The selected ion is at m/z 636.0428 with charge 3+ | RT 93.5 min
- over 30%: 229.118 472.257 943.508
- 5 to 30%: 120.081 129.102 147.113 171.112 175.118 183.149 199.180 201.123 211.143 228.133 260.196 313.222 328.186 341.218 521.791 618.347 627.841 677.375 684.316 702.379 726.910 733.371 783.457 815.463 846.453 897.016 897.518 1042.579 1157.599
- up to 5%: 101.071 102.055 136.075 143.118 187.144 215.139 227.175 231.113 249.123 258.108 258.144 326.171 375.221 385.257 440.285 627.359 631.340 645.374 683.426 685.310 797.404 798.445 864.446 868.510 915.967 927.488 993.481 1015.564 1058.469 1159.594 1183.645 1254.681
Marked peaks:
- 175.12: y1
- 385.26: y3
- 683.43: y6
- 798.45: y7
- 927.49: y8
- 1183.65: y11
- 1254.68: y12
- 627.84: y12^2
- 677.38: y13^2
- 726.91: y14^2
- 783.46: y15^2
- 868.51: y17^2
- 897.02: y18^2
- 171.11: b2
- 228.13: b3
- 341.22: b4
- 143.12: a2
- 313.22: a4
- 101.07: immonium Q
- 102.06: immonium E
- 897.52: y18^2+i
Proposed sequence: LGGLIVVAGAKEDGIQPLR
ID confidence: 0.99
Other candidates: none
Mods: none
Formula: C85H148N24O25
Theoretical neutral mass: 1905.1047 Da
Error: +1.0 ppm
Explained intensity: 23%
Cleavages seen: 13 of 18
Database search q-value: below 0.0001
Observed mass: 1905.107 Da
Probable co-eluting peptide: IDVPIDSGVDLK, 2+, precursor 635.85. Ions: y1 147.11, b2 229.12, y2 260.20, b3 328.19, y3 375.22, y6 618.35, y7 733.37, b8 797.40, y8 846.45, y9 943.51, y10 1042.58, y11 1157.60

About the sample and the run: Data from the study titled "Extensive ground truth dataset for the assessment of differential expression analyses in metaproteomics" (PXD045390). Digestion was done with trypsin. Acquisition: HCD on Orbitrap Exploris 480.